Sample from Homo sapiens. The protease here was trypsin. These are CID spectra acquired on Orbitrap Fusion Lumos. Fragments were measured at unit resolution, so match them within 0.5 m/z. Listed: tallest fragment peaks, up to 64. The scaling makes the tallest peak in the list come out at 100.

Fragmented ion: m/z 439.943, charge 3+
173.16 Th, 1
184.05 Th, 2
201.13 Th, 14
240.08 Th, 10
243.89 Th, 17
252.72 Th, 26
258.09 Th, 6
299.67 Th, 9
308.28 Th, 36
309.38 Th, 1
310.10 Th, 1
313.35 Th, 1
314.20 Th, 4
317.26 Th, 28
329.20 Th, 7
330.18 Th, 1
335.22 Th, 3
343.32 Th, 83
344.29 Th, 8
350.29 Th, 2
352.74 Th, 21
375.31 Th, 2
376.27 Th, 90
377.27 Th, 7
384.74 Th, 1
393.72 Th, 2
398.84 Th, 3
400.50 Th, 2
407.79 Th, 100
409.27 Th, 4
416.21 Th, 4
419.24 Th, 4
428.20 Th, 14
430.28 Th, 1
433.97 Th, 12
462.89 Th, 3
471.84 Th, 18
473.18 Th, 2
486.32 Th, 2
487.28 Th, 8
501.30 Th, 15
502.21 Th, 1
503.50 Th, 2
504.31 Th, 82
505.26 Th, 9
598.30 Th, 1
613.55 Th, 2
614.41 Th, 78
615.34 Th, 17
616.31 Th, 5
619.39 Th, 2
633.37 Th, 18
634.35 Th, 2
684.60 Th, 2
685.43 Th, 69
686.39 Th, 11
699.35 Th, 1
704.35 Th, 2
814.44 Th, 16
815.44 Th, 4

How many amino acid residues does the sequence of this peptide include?
Residue count: 8.

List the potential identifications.
#1 [TMT6plex]-SLALAEQK[TMT6plex] (prob. 0.99)

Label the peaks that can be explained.
- 376.27: y1
- 504.31: y2
- 252.72: y2(2+)
- 633.37: y3
- 352.74: y4(2+)
- 409.27: y5(2+)
- 614.41: b4
- 685.43: b5
- 343.32: b5(2+)
- 814.44: b6
- 407.79: b6(2+)
- 471.84: b7(2+)
- 486.32: y2-H2O
- 487.28: y2-NH3
- 398.84: b6-H2O(2+)
- 462.89: b7-H2O(2+)
- 317.26: b1 or y3(2+)
- 501.30: b3 or y7(2+)
- 433.97: prec-H2O(3+)
- 377.27: y1 isotope
- 505.26: y2 isotope
- 634.35: y3 isotope
- 686.39: b5 isotope
- 815.44: b6 isotope

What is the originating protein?
TRAF3-interacting JNK-activating modulator (TRAF3IP3, Q9Y228), residues 307 to 314.

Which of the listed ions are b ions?
b4, b5, b6 and b7.